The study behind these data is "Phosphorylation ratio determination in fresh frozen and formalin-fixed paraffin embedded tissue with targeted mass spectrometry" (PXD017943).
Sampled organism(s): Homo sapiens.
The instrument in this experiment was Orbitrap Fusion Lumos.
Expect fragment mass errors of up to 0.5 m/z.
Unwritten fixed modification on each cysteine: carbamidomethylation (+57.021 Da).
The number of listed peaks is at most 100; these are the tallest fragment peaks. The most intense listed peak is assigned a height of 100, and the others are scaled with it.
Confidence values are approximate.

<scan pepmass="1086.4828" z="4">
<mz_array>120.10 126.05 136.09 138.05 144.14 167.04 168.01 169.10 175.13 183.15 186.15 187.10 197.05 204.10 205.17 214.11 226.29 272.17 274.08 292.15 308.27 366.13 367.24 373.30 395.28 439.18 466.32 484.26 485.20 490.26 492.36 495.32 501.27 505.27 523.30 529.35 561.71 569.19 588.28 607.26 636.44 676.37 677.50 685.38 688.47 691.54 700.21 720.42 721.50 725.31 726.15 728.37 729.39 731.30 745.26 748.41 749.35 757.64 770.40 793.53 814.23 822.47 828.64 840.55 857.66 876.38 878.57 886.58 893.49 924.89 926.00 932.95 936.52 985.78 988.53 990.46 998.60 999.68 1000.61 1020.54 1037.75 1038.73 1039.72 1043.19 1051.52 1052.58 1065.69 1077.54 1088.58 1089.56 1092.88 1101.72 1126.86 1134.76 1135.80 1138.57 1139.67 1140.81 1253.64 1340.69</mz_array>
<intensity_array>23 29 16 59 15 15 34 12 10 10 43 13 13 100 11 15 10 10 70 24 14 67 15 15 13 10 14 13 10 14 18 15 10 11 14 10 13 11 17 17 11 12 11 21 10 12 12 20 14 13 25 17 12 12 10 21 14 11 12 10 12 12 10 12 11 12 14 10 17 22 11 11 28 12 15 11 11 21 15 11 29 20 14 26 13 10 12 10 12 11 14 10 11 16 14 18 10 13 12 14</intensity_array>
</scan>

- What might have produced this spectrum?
  EPPS[Phospho]PCHSEDSLGLGAAPLGSEPPLSQLVSDSDSELDSTER
How sure: fairly high
Next best: EPPSPCHS[Phospho]EDSLGLGAAPLGSEPPLSQLVSDSDSELDSTER - very low
The doubt is over which residue is modified.

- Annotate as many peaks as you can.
    175.13 y1
  492.36 y4
  607.26 y5
  720.42 y6
  936.52 y8
  1051.52 y9
  1138.57 y10
  1253.64 y11
  588.28 b5
  748.41 b6
  822.47 b15 2+
  998.60 b19 2+
  490.26 b5-H3PO4
  688.47 b13-H3PO4 2+
  1134.76 b23-H3PO4 2+
  1052.58 y9 M+1
  1139.67 y10 M+1

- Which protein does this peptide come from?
  PH and SEC7 domain-containing protein 1 (PSD, A5PKW4), residues 498 to 538.